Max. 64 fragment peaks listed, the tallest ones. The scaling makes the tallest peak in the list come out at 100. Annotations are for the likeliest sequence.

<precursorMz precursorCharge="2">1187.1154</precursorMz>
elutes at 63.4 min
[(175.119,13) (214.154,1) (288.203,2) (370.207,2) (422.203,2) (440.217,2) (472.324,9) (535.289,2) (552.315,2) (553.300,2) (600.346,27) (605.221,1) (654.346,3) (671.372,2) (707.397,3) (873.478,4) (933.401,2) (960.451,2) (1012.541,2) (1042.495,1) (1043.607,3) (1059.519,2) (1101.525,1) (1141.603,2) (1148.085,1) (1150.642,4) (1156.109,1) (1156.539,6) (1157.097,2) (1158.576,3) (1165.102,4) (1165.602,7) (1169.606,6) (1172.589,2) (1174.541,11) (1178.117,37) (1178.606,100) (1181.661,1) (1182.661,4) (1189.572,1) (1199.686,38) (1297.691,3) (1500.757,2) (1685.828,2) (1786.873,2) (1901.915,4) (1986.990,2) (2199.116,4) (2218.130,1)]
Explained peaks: y1+ = 175.119, y2+ = 288.203, y4+ = 472.324, y8+ = 873.478, y11+ = 1199.686, y11++ = 600.346, y13++ = 707.397, b3+ = 370.207, b6+ = 671.372, b8+ = 960.451, b9+ = 1059.519, b10+ = 1174.541, b13+ = 1500.757, b17+ = 1901.915, b20+ = 2199.116, y11-NH3+ = 1182.661, y12-NH3+ = 1297.691, y15-NH3+ = 1685.828, y16-NH3+ = 1786.873, y18-NH3+ = 1986.990, b4-NH3+ = 440.217, b5-H2O+ = 552.315, b5-NH3+ = 553.300, b6-NH3+ = 654.346, b9-NH3+ = 1042.495, b10-H2O+ = 1156.539, a2+ = 214.154, prec-H2O++ = 1178.117, prec-NH3++ = 1178.606
Likeliest peptide: QIQSLTC(cam)EVDGLRGTNEALLR, 90%
Molecular formula: C98H169N31O35S; Precursor mass error: +1.9 ppm; Residues the ladder does not order: Q1-Q3, S4-T6, C7-E8, G11-R13, G14-E17, A18-L19

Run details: Organisms in this study: Homo sapiens and Mus musculus. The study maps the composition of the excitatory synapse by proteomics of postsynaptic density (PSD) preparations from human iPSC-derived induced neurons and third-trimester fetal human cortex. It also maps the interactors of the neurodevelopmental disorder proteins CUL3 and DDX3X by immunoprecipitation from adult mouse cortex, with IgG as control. Sample conditions: strain: hiPSC-derived induced neurons; material: induced neurons; time: 3 weeks; extract: postsynaptic density fraction. The digesting enzyme was trypsin. Acquisition: HCD on Q Exactive.